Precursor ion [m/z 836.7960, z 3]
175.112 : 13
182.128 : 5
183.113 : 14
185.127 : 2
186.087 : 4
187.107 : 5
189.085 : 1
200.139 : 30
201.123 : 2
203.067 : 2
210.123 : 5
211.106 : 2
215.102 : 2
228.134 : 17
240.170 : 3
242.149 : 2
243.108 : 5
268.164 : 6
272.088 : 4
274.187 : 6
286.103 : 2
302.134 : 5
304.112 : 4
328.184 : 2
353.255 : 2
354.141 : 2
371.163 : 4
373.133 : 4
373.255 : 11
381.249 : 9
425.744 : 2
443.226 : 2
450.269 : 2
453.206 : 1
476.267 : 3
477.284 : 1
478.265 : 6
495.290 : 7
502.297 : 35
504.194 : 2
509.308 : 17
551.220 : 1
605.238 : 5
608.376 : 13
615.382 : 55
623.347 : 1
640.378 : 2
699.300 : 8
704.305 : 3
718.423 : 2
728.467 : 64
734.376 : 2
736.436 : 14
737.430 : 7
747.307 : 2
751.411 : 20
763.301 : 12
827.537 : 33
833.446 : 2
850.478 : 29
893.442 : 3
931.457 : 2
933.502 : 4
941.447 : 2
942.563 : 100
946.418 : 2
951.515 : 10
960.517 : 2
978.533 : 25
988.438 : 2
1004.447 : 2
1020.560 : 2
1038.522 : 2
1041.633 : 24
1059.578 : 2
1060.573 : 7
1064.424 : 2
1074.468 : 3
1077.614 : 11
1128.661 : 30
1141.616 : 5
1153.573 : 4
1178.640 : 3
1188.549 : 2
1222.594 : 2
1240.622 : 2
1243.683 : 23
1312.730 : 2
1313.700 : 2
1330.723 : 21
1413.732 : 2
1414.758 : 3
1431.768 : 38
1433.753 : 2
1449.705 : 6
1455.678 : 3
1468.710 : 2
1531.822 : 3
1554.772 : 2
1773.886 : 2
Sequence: QVPGLLQGGQVTSDSVDVLIEVVR
Confidence in the match: 99%
Modifications: none | Explained intensity: 79% | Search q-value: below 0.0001 | Protein match: TATA-binding protein interacting (TIP20) domain-containing protein (SMACR_07972, A0A8S8ZMD9) | Residues: 161-184 | Species: Sordaria macrospora
Peak assignments:
y(2)	274.187
y(3)	373.255
y(4)	502.297
y(5)	615.382
y(6)	728.467
y(7)	827.537
y(8)	942.563
y(9)	1041.633
y(10)	1128.661
y(11)	1243.683
y(12)	1330.723
y(13)	1431.768
b(2)	228.134
b(5)	495.290
b(6)	608.376
b(7)	736.436
b(9)	850.478
b(10)	978.533
b(11)	1077.614
b(12)	1178.640
y(12)-NH3	1313.700
b(2)-H2O	210.123
b(2)-NH3	211.106
b(5)-H2O	477.284
b(5)-NH3	478.265
b(7)-H2O	718.423
b(9)-NH3	833.446
b(10)-H2O	960.517
b(11)-NH3	1060.573
a(2)	200.139
internal VT-H2O	183.113
internal QG	186.087
internal SV	187.107
internal TS	189.085
internal VT	201.123
internal SD	203.067
internal VD	215.102
internal LQ	242.149
internal QGG	243.108
internal PGL	268.164
internal TSD-H2O	286.103
internal DSV	302.134
internal TSD	304.112
internal DVL	328.184
internal PGLL	381.249
internal PGLLQ	509.308

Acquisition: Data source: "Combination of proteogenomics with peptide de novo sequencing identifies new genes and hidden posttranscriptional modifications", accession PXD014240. The sample under study is from Sordaria macrospora. Sample conditions: strain: R19027 (wild type); genotype: wild type; genome: PRJNA391581; material: mycelium; time: 7 days; medium: BMM liquid medium; method: trypsin digestion, pH 8. Digested with trypsin.